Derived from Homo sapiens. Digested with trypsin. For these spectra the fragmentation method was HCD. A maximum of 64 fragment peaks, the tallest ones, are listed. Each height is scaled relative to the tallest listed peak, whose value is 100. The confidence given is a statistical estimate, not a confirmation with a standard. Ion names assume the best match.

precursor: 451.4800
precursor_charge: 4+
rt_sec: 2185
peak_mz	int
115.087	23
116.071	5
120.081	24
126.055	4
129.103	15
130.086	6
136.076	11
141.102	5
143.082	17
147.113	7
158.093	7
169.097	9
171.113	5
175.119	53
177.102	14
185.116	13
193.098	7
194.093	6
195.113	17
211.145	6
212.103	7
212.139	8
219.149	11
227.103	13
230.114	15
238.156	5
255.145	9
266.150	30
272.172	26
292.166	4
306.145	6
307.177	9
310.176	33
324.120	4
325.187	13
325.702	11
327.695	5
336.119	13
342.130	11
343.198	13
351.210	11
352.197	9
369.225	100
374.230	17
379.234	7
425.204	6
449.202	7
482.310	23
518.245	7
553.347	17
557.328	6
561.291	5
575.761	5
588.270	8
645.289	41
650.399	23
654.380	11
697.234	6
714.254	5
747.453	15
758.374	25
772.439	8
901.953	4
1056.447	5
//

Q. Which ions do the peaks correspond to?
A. 175.119 = y1, 272.172 = y2, 369.225 = y3, 185.116 = y3²⁺, 482.310 = y4, 553.347 = y5, 650.399 = y6, 325.702 = y6²⁺, 747.453 = y7, 374.230 = y7²⁺, 230.114 = b2, 343.198 = b3, 1056.447 = b9, 158.093 = y1-NH3, 255.145 = y2-NH3, 352.197 = y3-NH3, 212.103 = b2-H2O, 325.187 = b3-H2O, 901.953 = prec²⁺, 141.102 = internal-PA-CO, 169.097 = internal-PA, 195.113 = internal-PP, 211.145 = internal-LP, 227.103 = internal-PE, 266.150 = internal-PPA, 324.120 = internal-PED-H2O, 342.130 = internal-PED, 379.234 = internal-PPAL, 714.254 = internal-PEDNEE

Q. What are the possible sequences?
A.
- QTLPEDNEEPPALPPR (prob. 99%)